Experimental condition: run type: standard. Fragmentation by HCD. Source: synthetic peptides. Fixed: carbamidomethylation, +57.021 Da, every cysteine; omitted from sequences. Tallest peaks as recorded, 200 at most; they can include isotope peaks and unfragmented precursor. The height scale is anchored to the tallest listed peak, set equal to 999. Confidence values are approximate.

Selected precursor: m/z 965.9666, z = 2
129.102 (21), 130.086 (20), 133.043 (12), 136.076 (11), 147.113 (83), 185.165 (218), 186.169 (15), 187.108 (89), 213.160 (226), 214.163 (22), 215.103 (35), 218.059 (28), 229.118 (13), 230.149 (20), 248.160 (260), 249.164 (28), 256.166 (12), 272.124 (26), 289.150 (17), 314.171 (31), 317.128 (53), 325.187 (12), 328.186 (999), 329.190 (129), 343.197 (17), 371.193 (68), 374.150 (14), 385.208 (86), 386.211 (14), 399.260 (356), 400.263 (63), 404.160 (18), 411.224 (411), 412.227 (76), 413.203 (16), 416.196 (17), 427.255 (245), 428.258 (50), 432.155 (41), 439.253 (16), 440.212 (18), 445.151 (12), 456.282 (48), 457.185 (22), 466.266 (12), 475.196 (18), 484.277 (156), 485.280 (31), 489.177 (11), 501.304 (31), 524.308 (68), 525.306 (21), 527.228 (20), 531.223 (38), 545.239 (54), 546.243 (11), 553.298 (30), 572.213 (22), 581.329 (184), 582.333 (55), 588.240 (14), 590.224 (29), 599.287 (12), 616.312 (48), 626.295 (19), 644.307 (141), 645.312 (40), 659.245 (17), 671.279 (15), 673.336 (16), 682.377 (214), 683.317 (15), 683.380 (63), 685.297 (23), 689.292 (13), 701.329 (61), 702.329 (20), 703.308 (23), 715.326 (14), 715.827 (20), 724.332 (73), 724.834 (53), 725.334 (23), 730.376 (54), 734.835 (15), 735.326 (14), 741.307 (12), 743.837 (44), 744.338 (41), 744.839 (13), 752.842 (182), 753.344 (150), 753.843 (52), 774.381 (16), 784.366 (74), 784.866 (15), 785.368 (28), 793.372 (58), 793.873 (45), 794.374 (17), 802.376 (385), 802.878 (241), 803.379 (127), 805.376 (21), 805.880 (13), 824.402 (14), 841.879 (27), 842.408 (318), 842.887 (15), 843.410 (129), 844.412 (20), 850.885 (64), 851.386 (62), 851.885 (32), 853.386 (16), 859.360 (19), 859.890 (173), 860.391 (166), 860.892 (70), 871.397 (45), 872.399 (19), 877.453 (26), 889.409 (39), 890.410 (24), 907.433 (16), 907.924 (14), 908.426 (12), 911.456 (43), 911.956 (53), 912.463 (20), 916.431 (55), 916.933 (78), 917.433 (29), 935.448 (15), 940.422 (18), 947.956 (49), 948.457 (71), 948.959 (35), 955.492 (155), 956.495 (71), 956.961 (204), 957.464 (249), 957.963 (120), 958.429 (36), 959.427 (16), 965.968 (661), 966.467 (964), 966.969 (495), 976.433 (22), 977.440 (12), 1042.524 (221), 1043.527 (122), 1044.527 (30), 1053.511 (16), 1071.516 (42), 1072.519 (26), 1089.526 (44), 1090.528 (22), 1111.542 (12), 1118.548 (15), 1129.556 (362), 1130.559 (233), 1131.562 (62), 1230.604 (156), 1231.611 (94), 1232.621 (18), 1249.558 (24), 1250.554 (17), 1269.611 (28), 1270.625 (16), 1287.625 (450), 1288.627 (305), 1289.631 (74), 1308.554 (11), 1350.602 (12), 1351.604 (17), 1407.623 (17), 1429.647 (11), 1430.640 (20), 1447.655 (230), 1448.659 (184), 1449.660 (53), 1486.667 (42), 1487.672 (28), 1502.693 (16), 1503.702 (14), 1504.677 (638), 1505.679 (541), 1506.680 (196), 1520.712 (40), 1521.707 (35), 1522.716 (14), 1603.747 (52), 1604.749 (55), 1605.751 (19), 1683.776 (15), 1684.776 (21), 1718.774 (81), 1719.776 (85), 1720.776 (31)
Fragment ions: 147.113 y1 +K, 248.160 y2 +T, 411.224 y3 +Y, 524.308 y4 +L, 581.329 y5 +G, 682.377 y6 +T, 842.408 y7 +C, 955.492 y8 +L, 1042.524 y9 +S, 1129.556 y10 +S, 1230.604 y11 +T, 1287.625 y12 +G, 1447.655 y13 +C, 724.332 y13++, 1504.677 y14 +G, 752.842 y14++, 1603.747 y15 +V, 1718.774 y16 +D, 859.890 y16++, 916.431 y17++ +L, 213.160 b2 +VL, 328.186 b3 +D, 427.255 b4 +V, 484.277 b5 +G, 644.307 b6 +C, 701.329 b7 +G, 802.376 b8 +T, 889.409 b9 +S, 976.433 b10 +S, 1089.526 b11 +L, 1249.558 b12 +C, 1350.602 b13 +T, 1407.623 b14 +G, 1520.712 b15 +L, 1683.776 b16 +Y, 129.102 y1-H2O, 130.086 y1-NH3, 230.149 y2-H2O, 824.402 y7-H2O, 1111.542 y10-H2O, 1269.611 y12-H2O, 1429.647 y13-H2O, 1430.640 y13-NH3, 715.326 y13-H2O++, 1486.667 y14-H2O, 743.837 y14-H2O++, 793.372 y15-H2O++, 850.885 y16-H2O++, 907.433 y17-H2O++, 466.266 b5-H2O, 626.295 b6-H2O, 683.317 b7-H2O, 784.366 b8-H2O, 871.397 b9-H2O, 958.429 b10-H2O, 1071.516 b11-H2O, 1502.693 b15-H2O, 185.165 a2, 399.260 a4, 456.282 a5, 616.312 a6, 673.336 a7, 774.381 a8, 956.961 precursor-H2O++, 965.968 precursor++, 187.108 int. DV-CO, 215.103 int. DV, 218.059 int. GC, 229.118 int. LD, 272.124 int. DVG, 317.128 int. VGC, 374.150 int. VGCG, 385.208 int. LDVG, 432.155 int. DVGC, 133.043 immonium C(cam), 136.076 immonium Y, 186.169 a2 isotope, 214.163 b2 isotope, 249.164 y2 isotope, 329.190 b3 isotope, 386.211 int. LDVG isotope, 400.263 a4 isotope, 412.227 y3 isotope, 428.258 b4 isotope, 485.280 b5 isotope, 525.306 y4 isotope, 582.333 y5 isotope, 645.312 b6 isotope, 683.380 y6 isotope, 702.329 b7 isotope, 715.827 y13-H2O++ isotope, 724.834 y13++ isotope, 725.334 y13++ 2nd isotope, 744.338 y14-H2O++ isotope, 744.839 y14-H2O++ 2nd isotope, 753.344 y14++ isotope, 753.843 y14++ 2nd isotope, 785.368 b8-H2O isotope, 793.873 y15-H2O++ isotope, 794.374 y15-H2O++ 2nd isotope, 803.379 b8 isotope, 843.410 y7 isotope, 844.412 y7 2nd isotope, 851.386 y16-H2O++ isotope, 851.885 y16-H2O++ 2nd isotope, 860.391 y16++ isotope, 860.892 y16++ 2nd isotope, 872.399 b9-H2O isotope, 890.410 b9 isotope, 916.933 y17++ isotope, 917.433 y17++ 2nd isotope, 956.495 y8 isotope, 957.464 precursor-H2O++ isotope, 957.963 precursor-H2O++ 2nd isotope, 959.427 b10-H2O isotope, 966.467 precursor++ isotope, 966.969 precursor++ 2nd isotope, 977.440 b10 isotope, 1043.527 y9 isotope, 1044.527 y9 2nd isotope, 1072.519 b11-H2O isotope, 1090.528 b11 isotope, 1130.559 y10 isotope, 1131.562 y10 2nd isotope, 1231.611 y11 isotope, 1232.621 y11 2nd isotope, 1250.554 b12 isotope, 1270.625 y12-H2O isotope, 1288.627 y12 isotope, 1289.631 y12 2nd isotope, 1351.604 b13 isotope, 1448.659 y13 isotope, 1449.660 y13 2nd isotope, 1487.672 y14-H2O isotope, 1503.702 b15-H2O isotope, 1505.679 y14 isotope, 1506.680 y14 2nd isotope, 1521.707 b15 isotope, 1522.716 b15 2nd isotope, 1604.749 y15 isotope, 1605.751 y15 2nd isotope, 1684.776 b16 isotope, 1719.776 y16 isotope, 1720.776 y16 2nd isotope
Candidates, best first:
#1 VLDVGCGTSSLCTGLYTK	near certain
Modifications: only the fixed ones; Chemical formula: C81H135N21O29S2; Monoisotopic mass: 1929.9176 Da; Share of listed intensity explained: 91%; Observed mass: 1929.919 Da; Residues the ladder does not order: none